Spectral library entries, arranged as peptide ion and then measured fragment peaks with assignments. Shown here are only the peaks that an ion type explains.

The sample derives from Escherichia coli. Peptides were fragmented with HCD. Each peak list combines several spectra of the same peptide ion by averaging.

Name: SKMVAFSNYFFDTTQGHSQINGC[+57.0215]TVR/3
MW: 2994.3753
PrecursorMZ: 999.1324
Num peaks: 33
216.135 100 b2+
302.154 23 internal MVA
329.165 41 b3-H2O+
347.174 73 b3+
375.235 43 y3+
446.242 55 b4+
517.280 33 b5+
586.284 21 y10++
592.286 29 y5+
664.342 35 b6+
706.329 50 y6+
779.873 42 y14++
819.406 37 y7+
837.393 25 y15++
910.919 30 y16++
911.425 37 y16++ 13C
947.472 40 y8+
984.462 55 y17++
984.951 40 y17++ 13C
1034.505 94 y9+
1065.989 30 y18++
1166.540 54 y20++
1167.035 90 y20++ 13C
1171.557 35 y10+
1228.589 80 y11+
1240.070 59 y21++
1275.580 88 y22++
1325.106 34 y23++
1356.641 33 y12+
1381.641 24 y24-H2O++
1390.627 39 y24++
1558.728 35 y14+
1673.770 28 y15+
Match probability: 99%

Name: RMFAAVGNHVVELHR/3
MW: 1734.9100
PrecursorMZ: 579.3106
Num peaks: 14
120.081 42 immonium F
158.092 10 y1-NH3+
175.119 62 y1+
425.262 16 y3+
484.234 14 b9-NH3++
492.748 20 b9++
554.305 17 y4+
573.636 8 prec-NH3+++
577.291 16 b5+
653.373 100 y5+
733.381 11 b7+
752.438 42 y6+
819.428 8 a8+
847.422 60 b8+
Match probability: 99%

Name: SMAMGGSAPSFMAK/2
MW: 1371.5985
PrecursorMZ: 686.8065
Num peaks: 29
104.053 17 immonium M
120.081 19 immonium F
129.102 34 y1-H2O+
130.087 8 y1-NH3+
141.102 4 internal AP-CO
147.113 17 y1+
169.097 5 internal AP
185.092 6 internal PS
189.070 3 internal MG
191.085 57 a2+
200.139 3 y2-H2O+
201.124 7 y2-NH3+
218.150 9 y2+
219.080 100 b2+
272.106 4 b3-H2O+
290.117 88 b3+
332.161 6 y3-NH3+
349.191 12 y3+
463.202 5 internal PSFM
496.260 7 y4+
662.331 4 y6-H2O+
680.344 52 y6+
751.382 14 y7+
838.413 10 y8+
895.436 18 y9+
934.447 5 y10-H2O+
952.456 70 y10+
1083.497 20 y11+
1154.534 13 y12+
Match probability: 99%